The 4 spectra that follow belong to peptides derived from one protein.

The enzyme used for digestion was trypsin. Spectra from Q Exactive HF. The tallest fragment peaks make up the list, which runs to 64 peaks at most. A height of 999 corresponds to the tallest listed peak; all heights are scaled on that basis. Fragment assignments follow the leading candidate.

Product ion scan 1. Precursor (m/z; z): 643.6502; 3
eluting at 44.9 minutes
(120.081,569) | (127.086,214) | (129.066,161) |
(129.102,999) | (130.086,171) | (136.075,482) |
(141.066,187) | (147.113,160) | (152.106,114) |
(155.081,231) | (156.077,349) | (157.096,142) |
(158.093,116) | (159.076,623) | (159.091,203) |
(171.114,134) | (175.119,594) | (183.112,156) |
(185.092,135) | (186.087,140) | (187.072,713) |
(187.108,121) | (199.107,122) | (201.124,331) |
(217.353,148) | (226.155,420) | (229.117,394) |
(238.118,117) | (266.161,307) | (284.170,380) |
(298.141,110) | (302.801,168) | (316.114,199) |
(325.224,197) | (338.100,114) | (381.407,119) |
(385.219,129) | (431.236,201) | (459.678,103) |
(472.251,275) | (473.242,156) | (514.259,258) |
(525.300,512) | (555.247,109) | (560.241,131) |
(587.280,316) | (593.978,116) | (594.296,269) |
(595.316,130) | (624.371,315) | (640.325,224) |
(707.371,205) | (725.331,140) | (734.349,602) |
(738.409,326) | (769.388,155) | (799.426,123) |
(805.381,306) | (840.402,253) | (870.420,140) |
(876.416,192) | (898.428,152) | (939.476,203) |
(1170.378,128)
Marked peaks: 147.113: y1, 284.170: y2, 385.219: y3, 472.251: y4, 587.280: y5, 734.349: y6, 805.381: y7, 876.416: y8, 187.072: b2, 316.114: b3, 640.325: b6, 840.402: b8, 939.476: b9, 129.102: y1-18, 130.086: y1-17, 266.161: y2-18, 159.076: a2, 298.141: internal AEP, 325.224: internal PKV, 525.300: internal PKVAE, 624.371: internal PKVAEV, 120.081: immonium F
Top candidate: DAEPKVAEVNAAFDSTHK, probability 99%

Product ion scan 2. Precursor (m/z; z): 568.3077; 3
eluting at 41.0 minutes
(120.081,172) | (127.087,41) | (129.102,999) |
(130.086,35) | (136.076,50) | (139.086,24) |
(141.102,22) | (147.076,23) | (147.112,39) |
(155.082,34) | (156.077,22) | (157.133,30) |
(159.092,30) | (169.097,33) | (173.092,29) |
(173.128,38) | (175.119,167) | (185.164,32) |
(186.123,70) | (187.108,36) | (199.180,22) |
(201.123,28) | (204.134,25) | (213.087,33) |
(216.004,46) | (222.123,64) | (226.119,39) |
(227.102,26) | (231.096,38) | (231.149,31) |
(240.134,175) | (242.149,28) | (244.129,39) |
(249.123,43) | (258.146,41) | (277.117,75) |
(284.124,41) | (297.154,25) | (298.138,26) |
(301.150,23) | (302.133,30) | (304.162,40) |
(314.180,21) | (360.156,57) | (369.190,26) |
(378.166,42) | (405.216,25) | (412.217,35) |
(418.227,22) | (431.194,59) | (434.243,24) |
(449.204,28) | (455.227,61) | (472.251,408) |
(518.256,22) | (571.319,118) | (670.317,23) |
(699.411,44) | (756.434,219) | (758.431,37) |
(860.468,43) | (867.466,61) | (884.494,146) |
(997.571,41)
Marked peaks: 175.119: y1, 304.162: y2, 472.251: y4, 571.319: y5, 699.411: y6, 756.434: y7, 884.494: y8, 997.571: y9, 258.146: b2, 405.216: b3, 455.227: y4-17, 867.466: y8-17, 434.243: y8-17^2, 240.134: b2-18, 284.124: internal ETA-18, 298.138: internal PAE, 302.133: internal ETA, 314.180: internal QGK, 360.156: internal FET-18, 378.166: internal FET, 449.204: internal FETA, 120.081: immonium F
Top candidate: EKFETAIQGKVPAER, probability 99%

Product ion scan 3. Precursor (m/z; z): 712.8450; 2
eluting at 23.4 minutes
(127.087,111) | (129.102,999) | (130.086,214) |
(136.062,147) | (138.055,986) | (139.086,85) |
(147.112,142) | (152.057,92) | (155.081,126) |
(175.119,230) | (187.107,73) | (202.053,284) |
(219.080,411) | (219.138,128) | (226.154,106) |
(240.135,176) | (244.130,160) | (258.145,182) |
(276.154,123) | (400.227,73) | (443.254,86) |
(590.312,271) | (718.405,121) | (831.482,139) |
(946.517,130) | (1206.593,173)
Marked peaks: 147.112: y1, 276.154: y2, 590.312: y5, 718.405: y6, 831.482: y7, 946.517: y8, 1206.593: y10, 219.080: b2, 129.102: y1-18, 130.086: y1-17, 258.145: y2-18, 155.081: b2-64
Top candidate: AM[Oxidation]MEDLKGEKEK, probability 99%

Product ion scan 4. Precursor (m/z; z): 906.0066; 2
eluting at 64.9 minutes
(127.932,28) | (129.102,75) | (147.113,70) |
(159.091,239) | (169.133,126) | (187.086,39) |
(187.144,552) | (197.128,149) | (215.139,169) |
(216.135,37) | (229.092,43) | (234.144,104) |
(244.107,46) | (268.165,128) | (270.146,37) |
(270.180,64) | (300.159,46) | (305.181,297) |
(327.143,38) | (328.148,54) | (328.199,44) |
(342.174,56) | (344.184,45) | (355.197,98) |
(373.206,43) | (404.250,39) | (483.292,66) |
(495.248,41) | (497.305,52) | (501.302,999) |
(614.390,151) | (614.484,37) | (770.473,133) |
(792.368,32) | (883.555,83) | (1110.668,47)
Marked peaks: 147.113: y1, 234.144: y2, 305.181: y3, 404.250: y4, 501.302: y5, 614.390: y6, 770.473: y8, 883.555: y9, 215.139: b2, 344.184: b3, 129.102: y1-18, 216.135: y2-18, 483.292: y5-18, 197.128: b2-18, 187.144: a2, 229.092: internal NGG, 244.107: internal GW, 268.165: internal PVA, 270.180: internal LGV, 342.174: internal NGGL, 355.197: internal PVAS, 159.091: immonium W
Top candidate: TIEGWNGGLLGVIPVASK, probability 99%

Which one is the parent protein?
Hydrophobic surface binding protein A-domain-containing protein (ALT_0314, A0AAN6BRX2, Aspergillus lentulus).

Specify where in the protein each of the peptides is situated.
TIEGWNGGLLGVIPVASK (45-62), AMMEDLKGEKEK (127-138), EKFETAIQGKVPAER (137-151), DAEPKVAEVNAAFDSTHK (154-171).

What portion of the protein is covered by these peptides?
61 of 175 residues covered (35%).